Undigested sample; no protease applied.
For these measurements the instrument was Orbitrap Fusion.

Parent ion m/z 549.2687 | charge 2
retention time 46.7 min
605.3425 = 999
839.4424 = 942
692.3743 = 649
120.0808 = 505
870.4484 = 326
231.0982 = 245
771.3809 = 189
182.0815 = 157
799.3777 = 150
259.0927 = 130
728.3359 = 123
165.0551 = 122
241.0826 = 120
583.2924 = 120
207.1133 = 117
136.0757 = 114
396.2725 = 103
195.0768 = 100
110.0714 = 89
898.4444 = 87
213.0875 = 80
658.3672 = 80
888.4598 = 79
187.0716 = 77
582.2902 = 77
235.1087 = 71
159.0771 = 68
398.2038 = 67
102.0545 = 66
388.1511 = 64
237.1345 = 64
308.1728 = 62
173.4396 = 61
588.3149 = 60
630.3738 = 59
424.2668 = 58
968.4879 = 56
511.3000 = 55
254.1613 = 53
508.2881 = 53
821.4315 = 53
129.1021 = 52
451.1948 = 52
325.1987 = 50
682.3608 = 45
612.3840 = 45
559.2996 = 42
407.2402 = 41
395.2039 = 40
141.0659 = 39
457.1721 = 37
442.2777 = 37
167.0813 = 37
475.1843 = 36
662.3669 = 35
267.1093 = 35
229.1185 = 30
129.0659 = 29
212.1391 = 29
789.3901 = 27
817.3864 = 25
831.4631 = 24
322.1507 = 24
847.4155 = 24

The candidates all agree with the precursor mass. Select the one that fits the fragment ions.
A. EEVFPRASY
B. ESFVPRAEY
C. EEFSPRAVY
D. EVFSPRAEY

C fits best.

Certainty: secure
Assigned peaks: a1 102.0545, imm(F) 120.0808, imm(Y) 136.0757, y1 182.0815, int FS-CO 207.1133, a2 231.0982, int FS 235.1087, b2-H2O 241.0826, int PR 254.1613, b2 259.0927, int PRA 325.1987, b3-H2O 388.1511, int PRAV 424.2668, b4-H2O 475.1843, y4 508.2881, y5-NH3 588.3149, y5 605.3425, y6 692.3743, b6-H2O 728.3359, a7 789.3901, b7-H2O 799.3777, b7 817.3864, y7-H2O 821.4315, y7 839.4424, b8-H2O 898.4444, y8 968.4879